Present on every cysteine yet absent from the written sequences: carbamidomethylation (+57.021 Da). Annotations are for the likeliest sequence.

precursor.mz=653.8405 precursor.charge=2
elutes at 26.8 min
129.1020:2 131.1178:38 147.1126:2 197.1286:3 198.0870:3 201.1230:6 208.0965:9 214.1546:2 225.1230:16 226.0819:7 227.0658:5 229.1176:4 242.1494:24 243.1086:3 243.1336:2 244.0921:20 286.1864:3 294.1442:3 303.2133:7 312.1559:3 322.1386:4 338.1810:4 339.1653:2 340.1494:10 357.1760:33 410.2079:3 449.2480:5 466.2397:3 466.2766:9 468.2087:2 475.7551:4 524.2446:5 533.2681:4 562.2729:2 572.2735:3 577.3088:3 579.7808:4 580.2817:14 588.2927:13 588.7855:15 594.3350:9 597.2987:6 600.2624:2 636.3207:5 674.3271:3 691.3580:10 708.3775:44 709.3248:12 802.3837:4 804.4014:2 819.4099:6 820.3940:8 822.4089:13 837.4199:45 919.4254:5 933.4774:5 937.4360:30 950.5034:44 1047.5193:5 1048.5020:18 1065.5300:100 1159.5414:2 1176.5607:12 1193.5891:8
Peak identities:
| m/z | ion |
|---|---|
| 147.11 | y(1)+ |
| 303.21 | y(2)+ |
| 466.28 | y(3)+ |
| 594.34 | y(4)+ |
| 708.38 | y(5)+ |
| 837.42 | y(6)+ |
| 950.50 | y(7)+ |
| 475.76 | y(7)++ |
| 1065.53 | y(8)+ |
| 533.27 | y(8)++ |
| 1193.59 | y(9)+ |
| 597.30 | y(9)++ |
| 242.15 | b(2)+ |
| 357.18 | b(3)+ |
| 129.10 | y(1)-H2O+ |
| 286.19 | y(2)-NH3+ |
| 449.25 | y(3)-NH3+ |
| 577.31 | y(4)-NH3+ |
| 819.41 | y(6)-H2O+ |
| 820.39 | y(6)-NH3+ |
| 410.21 | y(6)-H2O++ |
| 933.48 | y(7)-NH3+ |
| 1047.52 | y(8)-H2O+ |
| 1048.50 | y(8)-NH3+ |
| 1176.56 | y(9)-NH3+ |
| 588.29 | y(9)-H2O++ |
| 588.79 | y(9)-NH3++ |
| 225.12 | b(2)-NH3+ |
| 339.17 | b(3)-H2O+ |
| 340.15 | b(3)-NH3+ |
| 572.27 | b(9)-NH3++ |
| 214.15 | a(2)+ |
| 201.12 | int DL-CO |
| 229.12 | int DL |
| 243.11 | int NQ |
| 243.13 | int LE |
| 244.09 | int QD |
| 562.27 | int NQYR |
What it could be:
- LQDLENQYRK [99%]
Mods: none; Formula: C56H91N17O19; Calculated mass: 1305.6677 Da; Cleavages seen: 9 of 9; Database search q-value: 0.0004; Organism: Homo sapiens

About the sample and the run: Proteolysis: trypsin. Instrument | Orbitrap Fusion.